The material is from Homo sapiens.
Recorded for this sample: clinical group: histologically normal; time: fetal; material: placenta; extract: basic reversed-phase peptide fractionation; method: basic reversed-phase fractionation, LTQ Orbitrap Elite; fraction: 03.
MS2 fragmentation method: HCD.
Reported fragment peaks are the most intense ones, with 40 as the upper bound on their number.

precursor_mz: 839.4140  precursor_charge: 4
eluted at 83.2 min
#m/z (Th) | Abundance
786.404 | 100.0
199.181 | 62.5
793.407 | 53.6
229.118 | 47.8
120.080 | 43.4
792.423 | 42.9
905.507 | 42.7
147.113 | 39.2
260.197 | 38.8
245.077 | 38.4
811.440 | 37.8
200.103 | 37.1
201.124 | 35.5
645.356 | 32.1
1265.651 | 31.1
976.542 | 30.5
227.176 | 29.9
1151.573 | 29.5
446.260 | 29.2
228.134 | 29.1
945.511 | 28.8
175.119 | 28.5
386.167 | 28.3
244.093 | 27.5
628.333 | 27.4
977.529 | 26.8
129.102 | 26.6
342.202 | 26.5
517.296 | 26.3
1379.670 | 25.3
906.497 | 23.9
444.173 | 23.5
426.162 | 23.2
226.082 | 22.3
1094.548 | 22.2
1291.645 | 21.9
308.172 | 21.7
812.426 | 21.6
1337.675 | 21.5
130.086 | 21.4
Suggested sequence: LLQANRDPDAGIDEAQVEQDAQ(deam)ALFQAGELK
Certainty: toss-up, 60%
Close rivals: LLQANRDPDAGIDEAQVEQ(deam)DAQALFQAGELK - long shot, 15%; LLQANRDPDAGIDEAQ(deam)VEQDAQALFQAGELK - long shot, 10%; none of these - long shot, 15%
Positional isomers that this scan does not fully resolve.
Neutral mass: 3353.627 Da
Assignments for the first candidate:
199.181 a2
229.118 int. ID
120.080 immonium F
792.423 y7
905.507 y8
147.113 y1
260.197 y2
245.077 int. DE
811.440 b7
200.103 int. QA
201.124 int. ID-CO
645.356 y6
976.542 y9
227.176 b2
1151.573 b11
446.260 y4
228.134 int. QV
386.167 int. QAGE
244.093 int. QD
628.333 y6-NH3
129.102 y1-H2O
517.296 y5
1379.670 b13
444.173 int. DEAQ
1094.548 b10
1291.645 y12
130.086 y1-NH3